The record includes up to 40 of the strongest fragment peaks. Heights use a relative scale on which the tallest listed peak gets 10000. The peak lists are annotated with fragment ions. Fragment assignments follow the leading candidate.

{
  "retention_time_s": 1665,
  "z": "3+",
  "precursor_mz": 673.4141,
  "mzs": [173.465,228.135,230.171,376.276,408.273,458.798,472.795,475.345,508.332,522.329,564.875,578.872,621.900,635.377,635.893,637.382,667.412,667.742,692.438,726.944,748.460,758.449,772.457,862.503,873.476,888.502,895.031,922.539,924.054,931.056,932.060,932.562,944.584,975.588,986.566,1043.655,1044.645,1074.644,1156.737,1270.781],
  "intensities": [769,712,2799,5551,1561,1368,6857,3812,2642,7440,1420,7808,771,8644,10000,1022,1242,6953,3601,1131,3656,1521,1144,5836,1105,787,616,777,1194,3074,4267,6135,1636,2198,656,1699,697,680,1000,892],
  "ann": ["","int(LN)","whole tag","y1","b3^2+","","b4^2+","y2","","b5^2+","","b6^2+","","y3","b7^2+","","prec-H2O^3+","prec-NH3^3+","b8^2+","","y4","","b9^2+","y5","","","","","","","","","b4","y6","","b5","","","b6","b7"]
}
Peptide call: (+229.16)-K(+229.16)VEEVLNLC(+57.02)VK(+229.16)
How sure: secure, 99%
Other possibilities: nothing close
PTMs: a TMT 6/10/11-plex tag on the N-terminus, a TMT 6/10/11-plex tag on K1, carbamidomethylation on C9 and a TMT 6/10/11-plex tag on K11; Formula: C82[13C]12H163N18[15N]3O24S; Monoisotopic mass: 2017.2214 Da; Mass error: -0.5 ppm; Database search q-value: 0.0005; From protein: phosphopyruvate hydratase (CHLRE_12g513200v5, A8JH98); Residues: 15-25; Organism: Chlamydomonas reinhardtii; Measured neutral mass: 2017.220 Da; Stretches of unproven order: K1-E3

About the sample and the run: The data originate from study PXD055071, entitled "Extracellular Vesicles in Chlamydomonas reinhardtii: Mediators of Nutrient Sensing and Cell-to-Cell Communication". The sample was taken from Chlamydomonas reinhardtii. Conditions of this sample: material: extracellular vesicles from culture medium. The protease used was trypsin. The peptide ions were fragmented by HCD; the mass spectrometer was Orbitrap Fusion.